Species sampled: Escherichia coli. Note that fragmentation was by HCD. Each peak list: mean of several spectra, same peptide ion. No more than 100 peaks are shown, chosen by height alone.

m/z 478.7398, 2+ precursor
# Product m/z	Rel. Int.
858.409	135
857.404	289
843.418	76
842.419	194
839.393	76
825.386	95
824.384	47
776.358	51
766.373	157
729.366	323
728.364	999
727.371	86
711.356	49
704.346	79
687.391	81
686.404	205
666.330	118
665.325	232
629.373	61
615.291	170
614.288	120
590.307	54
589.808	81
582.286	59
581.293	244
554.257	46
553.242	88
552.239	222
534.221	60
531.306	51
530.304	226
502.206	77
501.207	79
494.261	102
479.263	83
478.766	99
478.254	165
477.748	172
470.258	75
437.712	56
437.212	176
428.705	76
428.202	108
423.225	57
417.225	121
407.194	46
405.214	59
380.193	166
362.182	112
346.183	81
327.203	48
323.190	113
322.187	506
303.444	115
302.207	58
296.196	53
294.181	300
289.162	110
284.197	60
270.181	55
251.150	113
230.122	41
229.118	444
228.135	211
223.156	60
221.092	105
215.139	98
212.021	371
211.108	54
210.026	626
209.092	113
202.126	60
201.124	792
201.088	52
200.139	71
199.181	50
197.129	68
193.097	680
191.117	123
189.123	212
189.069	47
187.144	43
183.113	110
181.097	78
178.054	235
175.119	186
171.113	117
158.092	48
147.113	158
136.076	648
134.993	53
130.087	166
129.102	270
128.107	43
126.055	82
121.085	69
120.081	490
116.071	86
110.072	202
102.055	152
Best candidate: VEFSAEFK
Confidence: 99%
Mods: none | Stretches of unproven order: none
Fragment annotation: 147.113 is y1, 294.181 is y2, 423.225 is y3, 494.261 is y4, 581.293 is y5, 728.364 is y6, 857.404 is y7, 229.118 is b2, 129.102 is y1-H2O, 130.087 is y1-NH3, 405.214 is y3-H2O, 839.393 is y7-H2O, 211.108 is b2-H2O, 201.124 is a2, 102.055 is imm E, 120.081 is imm F, 121.085 is imm F M+1, 202.126 is a2 M+1, 230.122 is b2 M+1, 729.366 is y6 M+1, 858.409 is y7 M+1